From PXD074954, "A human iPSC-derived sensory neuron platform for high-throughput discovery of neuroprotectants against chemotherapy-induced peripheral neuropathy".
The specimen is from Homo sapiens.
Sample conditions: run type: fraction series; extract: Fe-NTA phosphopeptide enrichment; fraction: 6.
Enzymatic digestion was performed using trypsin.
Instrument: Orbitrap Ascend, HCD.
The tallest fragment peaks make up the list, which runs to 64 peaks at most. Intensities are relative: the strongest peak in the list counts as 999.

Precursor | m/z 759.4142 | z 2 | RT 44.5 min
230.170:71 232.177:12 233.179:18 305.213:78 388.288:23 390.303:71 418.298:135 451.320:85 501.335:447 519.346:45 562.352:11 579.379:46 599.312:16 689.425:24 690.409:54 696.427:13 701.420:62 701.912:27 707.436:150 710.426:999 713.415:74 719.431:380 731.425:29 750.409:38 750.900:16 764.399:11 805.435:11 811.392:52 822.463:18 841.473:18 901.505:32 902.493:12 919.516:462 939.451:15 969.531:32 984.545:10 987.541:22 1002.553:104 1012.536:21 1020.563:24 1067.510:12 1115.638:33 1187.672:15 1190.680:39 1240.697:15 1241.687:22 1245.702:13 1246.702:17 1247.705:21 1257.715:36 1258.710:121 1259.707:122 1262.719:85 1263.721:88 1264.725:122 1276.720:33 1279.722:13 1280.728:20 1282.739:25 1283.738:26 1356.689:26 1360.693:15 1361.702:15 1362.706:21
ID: [TMTpro]-IT[Phospho]PDQQK[TMTpro] [0.99]
Molecular formula: C51[13C]14H111N12[15N]4O22P; Mass error: -0.6 ppm; Explained intensity: 64%; Cleavages seen: 6 of 6; From protein: Ras-related protein Rab-8A (RAB8A, P61006); Order taken from the database: none
Peak identities: 305.213 (intact tag), 390.303 (a1), 418.298 (b1), 451.320 (y1), 501.335 (b2-H3PO4), 562.352 (y2-NH3), 579.379 (y2), 599.312 (b2), 689.425 (y3-H2O), 690.409 (y3-NH3), 707.436 (y3), 710.426 (precursor-H3PO4^2), 713.415 (b4-H3PO4), 750.409 (precursor-H2O^2), 750.900 (precursor-NH3^2), 805.435 (y4-NH3), 811.392 (b4), 822.463 (y4), 841.473 (b5-H3PO4), 901.505 (y5-H2O), 902.493 (y5-NH3), 919.516 (y5), 939.451 (b5), 969.531 (b6-H3PO4), 1002.553 (y6-H3PO4), 1067.510 (b6)